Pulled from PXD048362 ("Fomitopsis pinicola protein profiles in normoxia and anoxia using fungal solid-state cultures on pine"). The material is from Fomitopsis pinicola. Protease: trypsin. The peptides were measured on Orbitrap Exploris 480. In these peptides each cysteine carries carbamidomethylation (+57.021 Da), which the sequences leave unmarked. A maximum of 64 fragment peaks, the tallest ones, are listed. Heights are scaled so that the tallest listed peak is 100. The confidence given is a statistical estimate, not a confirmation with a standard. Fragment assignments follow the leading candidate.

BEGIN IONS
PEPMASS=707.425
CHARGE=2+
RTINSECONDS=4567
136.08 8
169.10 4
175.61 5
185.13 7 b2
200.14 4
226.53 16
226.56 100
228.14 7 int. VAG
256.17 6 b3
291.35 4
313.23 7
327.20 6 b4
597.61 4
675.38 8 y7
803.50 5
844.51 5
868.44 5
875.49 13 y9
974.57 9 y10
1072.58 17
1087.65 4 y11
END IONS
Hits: {"ALAALVTVAGTAISR": "90%"}
Formula: C62H112N18O19 | Calculated mass: 1412.8351 Da | Backbone bonds with an ion: 6 of 14 | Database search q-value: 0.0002 | Protein match: TOG domain-containing protein (FOMPIDRAFT_128315, S8DZQ3) | Position in protein: 2129-2143 | Precursor neutral mass: 1412.835 Da | Residues the ladder does not order: A1-L2, T7-V8, A9-R15